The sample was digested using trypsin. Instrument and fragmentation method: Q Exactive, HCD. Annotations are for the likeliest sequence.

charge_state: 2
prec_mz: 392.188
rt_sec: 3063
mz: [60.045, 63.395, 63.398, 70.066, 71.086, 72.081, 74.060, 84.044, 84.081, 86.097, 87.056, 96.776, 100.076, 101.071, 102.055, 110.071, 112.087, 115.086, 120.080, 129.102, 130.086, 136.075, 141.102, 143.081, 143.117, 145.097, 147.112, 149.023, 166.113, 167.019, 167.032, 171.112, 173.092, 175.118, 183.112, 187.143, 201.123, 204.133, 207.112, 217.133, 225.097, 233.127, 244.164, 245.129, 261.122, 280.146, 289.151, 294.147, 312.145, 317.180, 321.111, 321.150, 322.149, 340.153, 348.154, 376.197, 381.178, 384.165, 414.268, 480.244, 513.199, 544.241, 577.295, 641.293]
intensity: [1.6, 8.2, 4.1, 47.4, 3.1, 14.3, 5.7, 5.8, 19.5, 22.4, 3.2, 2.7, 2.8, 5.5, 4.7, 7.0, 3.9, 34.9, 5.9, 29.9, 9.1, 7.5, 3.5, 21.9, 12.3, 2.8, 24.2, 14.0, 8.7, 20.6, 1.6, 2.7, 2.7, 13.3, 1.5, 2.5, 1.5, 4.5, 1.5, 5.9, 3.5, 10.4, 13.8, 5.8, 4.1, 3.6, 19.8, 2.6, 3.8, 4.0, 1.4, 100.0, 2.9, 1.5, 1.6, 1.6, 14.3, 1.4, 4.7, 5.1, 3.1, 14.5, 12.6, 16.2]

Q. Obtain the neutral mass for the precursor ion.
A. Multiplying (m/z − 1.00728) by 2 gives a neutral mass of 782.361 Da.

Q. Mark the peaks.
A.
mz,ion
147.112,y1
294.147,y2
381.178,y3
544.241,y4
641.293,y5
321.150,y5++
143.081,b2
129.102,y1-H2O
130.086,y1-NH3
317.180,y3-CH4SO
480.244,y4-CH4SO
577.295,y5-CH4SO
289.151,y5-CH4SO++
312.145,y5-H2O++
348.154,y6-NH3++
115.086,a2
233.127,int PY-CO
261.122,int PY
60.045,imm. S
70.066,imm. P
84.081,imm. K-NH3
136.075,imm. Y

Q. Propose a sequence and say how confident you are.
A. AAPYSM[Oxidation]K
Confidence: high

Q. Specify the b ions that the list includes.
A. b2.

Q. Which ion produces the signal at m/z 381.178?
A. m/z 381.178 is assigned as y3, that is, the last 3 residues (SMK), charge 1+.

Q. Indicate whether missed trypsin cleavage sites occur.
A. It has none.